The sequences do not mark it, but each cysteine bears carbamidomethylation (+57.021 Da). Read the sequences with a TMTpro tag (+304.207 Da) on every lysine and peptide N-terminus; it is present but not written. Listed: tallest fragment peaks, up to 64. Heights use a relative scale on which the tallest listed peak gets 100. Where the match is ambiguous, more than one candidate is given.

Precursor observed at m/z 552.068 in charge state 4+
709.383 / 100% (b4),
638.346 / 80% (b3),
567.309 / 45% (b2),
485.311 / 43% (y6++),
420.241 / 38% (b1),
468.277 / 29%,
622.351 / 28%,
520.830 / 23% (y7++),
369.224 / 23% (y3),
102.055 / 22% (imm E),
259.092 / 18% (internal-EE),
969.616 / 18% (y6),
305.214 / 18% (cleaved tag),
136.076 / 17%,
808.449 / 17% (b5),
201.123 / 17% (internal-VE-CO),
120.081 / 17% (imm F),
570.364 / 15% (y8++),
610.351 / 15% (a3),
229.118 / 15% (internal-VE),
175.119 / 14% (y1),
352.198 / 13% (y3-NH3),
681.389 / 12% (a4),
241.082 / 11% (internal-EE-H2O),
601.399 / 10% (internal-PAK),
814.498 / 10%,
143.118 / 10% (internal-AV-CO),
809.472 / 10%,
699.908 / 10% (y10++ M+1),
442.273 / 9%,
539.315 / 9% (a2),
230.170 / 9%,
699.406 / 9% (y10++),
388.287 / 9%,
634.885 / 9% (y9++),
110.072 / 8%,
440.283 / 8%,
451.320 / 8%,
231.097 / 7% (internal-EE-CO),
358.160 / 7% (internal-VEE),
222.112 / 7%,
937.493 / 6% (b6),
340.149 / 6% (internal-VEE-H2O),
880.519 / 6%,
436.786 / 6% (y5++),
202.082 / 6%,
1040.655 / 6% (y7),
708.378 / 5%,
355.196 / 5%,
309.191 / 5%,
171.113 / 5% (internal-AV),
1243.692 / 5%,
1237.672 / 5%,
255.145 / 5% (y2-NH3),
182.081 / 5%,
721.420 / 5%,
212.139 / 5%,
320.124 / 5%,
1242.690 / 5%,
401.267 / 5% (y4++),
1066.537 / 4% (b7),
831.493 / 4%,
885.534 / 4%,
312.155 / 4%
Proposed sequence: DFAAVEEVAPAKPPR
Probability correct: 99%
PTMs: only the fixed ones; Chemical formula: C88[13C]14H163N21[15N]4O28; Backbone bonds with an ion: 13 of 14; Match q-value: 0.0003; Organism: Homo sapiens

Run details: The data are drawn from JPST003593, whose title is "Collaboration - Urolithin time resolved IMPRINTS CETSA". This sample is of Homo sapiens origin. Sample conditions: strain: HEK293; material: cells; fraction: 8. Digested with trypsin. The peptide ions were fragmented by HCD; the mass spectrometer was Q Exactive.